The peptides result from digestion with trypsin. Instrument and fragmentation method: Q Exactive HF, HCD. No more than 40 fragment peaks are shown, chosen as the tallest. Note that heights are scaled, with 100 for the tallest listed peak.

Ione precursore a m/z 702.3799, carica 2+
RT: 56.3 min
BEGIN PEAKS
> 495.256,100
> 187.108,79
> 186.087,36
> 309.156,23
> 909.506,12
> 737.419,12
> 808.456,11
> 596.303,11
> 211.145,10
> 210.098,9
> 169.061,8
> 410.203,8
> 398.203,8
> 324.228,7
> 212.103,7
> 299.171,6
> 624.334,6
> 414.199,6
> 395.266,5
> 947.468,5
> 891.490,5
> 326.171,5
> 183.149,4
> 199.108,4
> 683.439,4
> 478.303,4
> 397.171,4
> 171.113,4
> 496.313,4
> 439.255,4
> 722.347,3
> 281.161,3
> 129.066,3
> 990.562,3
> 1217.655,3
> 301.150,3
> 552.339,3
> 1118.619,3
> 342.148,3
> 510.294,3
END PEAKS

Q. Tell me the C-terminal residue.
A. Alanine, A.

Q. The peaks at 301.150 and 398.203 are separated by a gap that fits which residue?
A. The residue mass of proline (P) is 97.053, which matches the gap of 97.053.

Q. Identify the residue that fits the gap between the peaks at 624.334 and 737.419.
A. gap=113.085; residue=leucine or isoleucine (L/I); residue mass=113.084

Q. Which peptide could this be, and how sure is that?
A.
1. GQLDPLLATPPNPA (confidence 0.99)

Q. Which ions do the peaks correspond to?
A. y2 187.108, y3 301.150, y4 398.203, y5 495.256, y6 596.303, y10 990.562, b2 186.087, b3 299.171, b4 414.199, b6 624.334, b7 737.419, b8 808.456, b9 909.506, b12 1217.655, b2-17 169.061, b3-18 281.161, b4-17 397.171, b9-18 891.490, TP-28 internal 171.113, PL-28 internal 183.149, TP internal 199.108, PL internal 211.145, PN internal 212.103, PPN internal 309.156, PLL internal 324.228, LDP internal 326.171, PLLA internal 395.266, TPPN internal 410.203, LDPL internal 439.255, PLLAT internal 496.313

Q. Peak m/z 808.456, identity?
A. m/z 808.456 corresponds to b8, i.e. the first 8 residues (GQLDPLLA), charge 1+.

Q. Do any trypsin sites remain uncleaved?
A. There are none.

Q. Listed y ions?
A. y2, y3, y4, y5, y6 and y10.

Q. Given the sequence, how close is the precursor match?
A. Theoretical m/z 702.3801; mass error -0.3 ppm.